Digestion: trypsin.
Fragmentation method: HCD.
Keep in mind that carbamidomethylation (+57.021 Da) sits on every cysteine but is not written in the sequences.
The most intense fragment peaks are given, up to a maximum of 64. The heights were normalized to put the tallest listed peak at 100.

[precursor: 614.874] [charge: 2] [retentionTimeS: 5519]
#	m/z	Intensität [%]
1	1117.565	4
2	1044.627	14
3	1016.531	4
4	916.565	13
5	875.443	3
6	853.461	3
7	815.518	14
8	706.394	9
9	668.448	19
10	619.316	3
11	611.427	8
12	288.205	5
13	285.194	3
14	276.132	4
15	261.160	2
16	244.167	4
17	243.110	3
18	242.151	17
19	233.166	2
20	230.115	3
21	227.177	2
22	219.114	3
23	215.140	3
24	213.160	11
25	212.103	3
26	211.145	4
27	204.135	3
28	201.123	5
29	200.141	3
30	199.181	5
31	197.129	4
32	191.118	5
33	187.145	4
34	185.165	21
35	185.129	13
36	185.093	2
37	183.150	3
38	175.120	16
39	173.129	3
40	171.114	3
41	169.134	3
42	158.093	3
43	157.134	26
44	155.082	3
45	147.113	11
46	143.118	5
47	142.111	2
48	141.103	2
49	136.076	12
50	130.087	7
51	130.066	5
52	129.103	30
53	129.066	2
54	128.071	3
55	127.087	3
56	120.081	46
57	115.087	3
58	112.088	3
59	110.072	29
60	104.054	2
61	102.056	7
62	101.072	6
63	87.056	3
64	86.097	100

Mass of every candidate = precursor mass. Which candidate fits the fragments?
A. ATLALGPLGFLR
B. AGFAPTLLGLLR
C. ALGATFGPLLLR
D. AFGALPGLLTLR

C, i.e. ALGATFGPLLLR.

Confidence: 0.99
Peak identities:
  175.120 y1
  288.205 y2
  611.427 y5
  668.448 y6
  815.518 y7
  916.565 y8
  1044.627 y10
  185.129 b2
  242.151 b3
  158.093 y1-NH3
  157.134 a2
  101.072 int. GA-CO
  127.087 int. GP-CO
  129.066 int. GA
  143.118 int. LG-CO
  155.082 int. GP
  171.114 int. LG
  183.150 int. PL-CO
  199.181 int. LL-CO
  211.145 int. PL
  212.103 int. GAT-H2O
  227.177 int. LL
  230.115 int. GAT
  86.097 Imm-L/I
  112.088 Imm-R-NH3
  120.081 Imm-F